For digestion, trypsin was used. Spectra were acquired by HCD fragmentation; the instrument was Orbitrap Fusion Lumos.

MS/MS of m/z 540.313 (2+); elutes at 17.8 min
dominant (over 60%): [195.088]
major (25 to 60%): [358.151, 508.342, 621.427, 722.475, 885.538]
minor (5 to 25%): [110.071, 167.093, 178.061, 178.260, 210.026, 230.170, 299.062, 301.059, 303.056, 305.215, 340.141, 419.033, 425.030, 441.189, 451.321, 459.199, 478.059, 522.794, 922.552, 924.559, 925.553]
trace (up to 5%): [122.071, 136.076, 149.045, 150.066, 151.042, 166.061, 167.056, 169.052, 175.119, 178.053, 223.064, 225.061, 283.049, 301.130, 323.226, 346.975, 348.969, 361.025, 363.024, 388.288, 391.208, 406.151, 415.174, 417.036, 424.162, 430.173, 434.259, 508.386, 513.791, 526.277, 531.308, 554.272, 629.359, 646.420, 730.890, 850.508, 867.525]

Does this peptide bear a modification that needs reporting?
Affirmative: a TMTpro tag on K7.

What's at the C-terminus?
Lysine, i.e. K.

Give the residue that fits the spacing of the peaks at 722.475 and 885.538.
The gap equals 163.063 and corresponds to tyrosine (Y), which has a residue mass of 163.063.

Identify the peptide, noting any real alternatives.
GHYTIGK[TMTpro] (near certain, 98%)

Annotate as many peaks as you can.
110.07 [H immonium] | 136.08 [Y immonium] | 167.09 [a2+] | 195.09 [b2+] | 301.13 [internal HY] | 305.22 [cleaved tag] | 340.14 [b3-H2O+] | 358.15 [b3+] | 441.19 [b4-H2O+] | 451.32 [y1+] | 459.20 [b4+] | 508.34 [y2+] | 531.31 [precursor-H2O++] | 554.27 [b5-H2O+] | 621.43 [y3+] | 722.48 [y4+] | 867.53 [y5-H2O+] | 885.54 [y5+]